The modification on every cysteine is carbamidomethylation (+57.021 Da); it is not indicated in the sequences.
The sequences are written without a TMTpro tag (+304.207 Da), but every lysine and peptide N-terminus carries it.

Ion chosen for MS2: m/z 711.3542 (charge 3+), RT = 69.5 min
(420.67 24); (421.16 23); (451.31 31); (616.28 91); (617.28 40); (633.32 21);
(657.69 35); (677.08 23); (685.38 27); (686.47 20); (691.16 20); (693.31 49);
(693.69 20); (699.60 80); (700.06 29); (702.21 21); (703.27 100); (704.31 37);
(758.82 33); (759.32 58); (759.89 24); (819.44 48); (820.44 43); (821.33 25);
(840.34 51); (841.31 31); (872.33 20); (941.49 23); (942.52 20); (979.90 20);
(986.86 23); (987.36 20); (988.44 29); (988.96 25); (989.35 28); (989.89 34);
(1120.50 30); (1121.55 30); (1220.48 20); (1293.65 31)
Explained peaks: y5 at 616.28, y6 at 703.27, y7 at 840.34, y7^2 at 420.67, y8 at 941.49, y11^2 at 657.69, b3 at 633.32, b4 at 819.44, b6 at 1120.50, b10^2 at 759.32, b12^2 at 872.33, b14^2 at 979.90, y6-18 at 685.38, b5-17 at 988.44, y5 isotope at 617.28, y6 isotope at 704.31, y7 isotope at 841.31
Proposed peptides:
* VQTWWDATHSPEQSR - confident
Modified residues: only the fixed ones | Elemental formula: C88[13C]7H139N25[15N]2O29 | Theoretical neutral mass: 2131.0408 Da | Share of listed intensity explained: 50% | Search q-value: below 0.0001 | Protein: Acetyltransferase, GNAT family (KY5_2285, A0A291Q735) | Protein positions: 20-34 | Species: Streptomyces formicae | Neutral mass: 2131.041 Da | Stretches of unproven order: V1-T3, W5-D6, P11-E12, Q13-S14

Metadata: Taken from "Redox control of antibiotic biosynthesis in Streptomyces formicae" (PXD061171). Taxonomy: Streptomyces formicae. Recorded for this sample: material: whole-cell biomass; medium: SFM agar; time: 5 days growth. Proteins were proteolysed with trypsin. Instrument: Orbitrap Eclipse, CID. Fragment tolerance: 0.5 m/z.